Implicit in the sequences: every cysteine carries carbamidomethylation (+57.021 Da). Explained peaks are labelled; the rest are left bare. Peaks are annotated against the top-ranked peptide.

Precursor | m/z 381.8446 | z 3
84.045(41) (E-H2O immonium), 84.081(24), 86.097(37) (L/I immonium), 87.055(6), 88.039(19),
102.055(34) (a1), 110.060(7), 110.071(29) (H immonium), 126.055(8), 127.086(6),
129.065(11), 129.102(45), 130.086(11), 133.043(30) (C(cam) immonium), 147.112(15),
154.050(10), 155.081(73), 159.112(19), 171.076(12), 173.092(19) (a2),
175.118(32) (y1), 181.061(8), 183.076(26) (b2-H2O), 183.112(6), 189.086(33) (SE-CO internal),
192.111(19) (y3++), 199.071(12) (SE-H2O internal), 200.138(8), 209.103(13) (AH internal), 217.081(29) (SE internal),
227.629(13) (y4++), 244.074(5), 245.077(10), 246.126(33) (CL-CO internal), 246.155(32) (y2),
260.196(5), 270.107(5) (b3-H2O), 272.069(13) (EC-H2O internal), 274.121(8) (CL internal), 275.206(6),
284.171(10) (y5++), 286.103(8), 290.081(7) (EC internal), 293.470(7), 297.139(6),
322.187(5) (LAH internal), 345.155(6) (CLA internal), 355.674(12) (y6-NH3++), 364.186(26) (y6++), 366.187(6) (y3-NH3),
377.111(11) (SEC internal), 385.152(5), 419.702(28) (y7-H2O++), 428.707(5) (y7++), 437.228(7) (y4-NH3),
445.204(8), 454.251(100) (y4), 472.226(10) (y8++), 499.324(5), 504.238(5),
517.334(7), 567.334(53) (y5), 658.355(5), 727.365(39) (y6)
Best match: EASECLAHAR (prob. 0.99)
Molecular formula: C45H74N16O17S | Calculated monoisotopic mass: 1142.5139 Da | Intensity explained: 68% | Cleavages seen: 8 of 9 | Protein's organism: Mytilus edulis

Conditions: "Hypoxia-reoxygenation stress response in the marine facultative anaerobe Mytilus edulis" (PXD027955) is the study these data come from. Species: Mytilus edulis. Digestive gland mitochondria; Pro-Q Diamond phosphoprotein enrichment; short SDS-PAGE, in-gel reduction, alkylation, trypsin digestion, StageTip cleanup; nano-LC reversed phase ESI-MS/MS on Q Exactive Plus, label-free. Sample details: material: digestive gland mitochondria; extract: phosphoprotein enrichment; treatment: hypoxia-reoxygenation (10 min anoxia, 15 min reoxygenation). The digesting enzyme was trypsin.